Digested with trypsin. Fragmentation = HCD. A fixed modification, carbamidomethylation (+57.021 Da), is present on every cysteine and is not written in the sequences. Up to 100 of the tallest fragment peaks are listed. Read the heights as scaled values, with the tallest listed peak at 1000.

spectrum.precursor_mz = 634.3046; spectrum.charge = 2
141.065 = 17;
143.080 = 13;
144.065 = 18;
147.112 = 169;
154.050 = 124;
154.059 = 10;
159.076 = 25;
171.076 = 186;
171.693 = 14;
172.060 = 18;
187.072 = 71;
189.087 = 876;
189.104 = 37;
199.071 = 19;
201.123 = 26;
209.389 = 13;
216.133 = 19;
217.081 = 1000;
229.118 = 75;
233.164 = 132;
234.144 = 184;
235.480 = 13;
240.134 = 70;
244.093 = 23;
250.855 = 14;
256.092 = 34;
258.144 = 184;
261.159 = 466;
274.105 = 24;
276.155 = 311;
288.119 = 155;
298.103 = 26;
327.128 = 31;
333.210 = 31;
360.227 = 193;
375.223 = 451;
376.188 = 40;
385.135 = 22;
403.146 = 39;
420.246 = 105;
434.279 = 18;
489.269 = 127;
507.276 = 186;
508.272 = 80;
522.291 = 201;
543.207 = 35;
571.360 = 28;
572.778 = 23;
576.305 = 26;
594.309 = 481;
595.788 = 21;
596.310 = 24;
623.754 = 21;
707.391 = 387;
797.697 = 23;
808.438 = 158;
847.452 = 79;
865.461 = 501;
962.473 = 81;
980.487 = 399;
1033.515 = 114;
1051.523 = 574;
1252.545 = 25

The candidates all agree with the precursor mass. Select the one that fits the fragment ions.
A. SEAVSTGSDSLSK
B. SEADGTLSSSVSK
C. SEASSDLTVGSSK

B

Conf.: 99%
Annotated peaks: 147.112: y1 +K | 234.144: y2 +S | 333.210: y3 +V | 420.246: y4 +S | 507.276: y5 +S | 594.309: y6 +S | 707.391: y7 +L | 808.438: y8 +T | 865.461: y9 +G | 980.487: y10 +D | 1051.523: y11 +A | 217.081: b2 +SE | 288.119: b3 +A | 403.146: b4 +D | 216.133: y2-H2O | 489.269: y5-H2O | 847.452: y9-H2O | 962.473: y10-H2O | 1033.515: y11-H2O | 199.071: b2-H2O | 385.135: b4-H2O | 543.207: b6-H2O | 189.087: a2 | 141.065: int(GT-H2O) | 159.076: int(GT) | 187.072: int(AD) | 201.123: int(LS) | 244.093: int(ADG) | 256.092: int(DGT-H2O) | 274.105: int(DGT)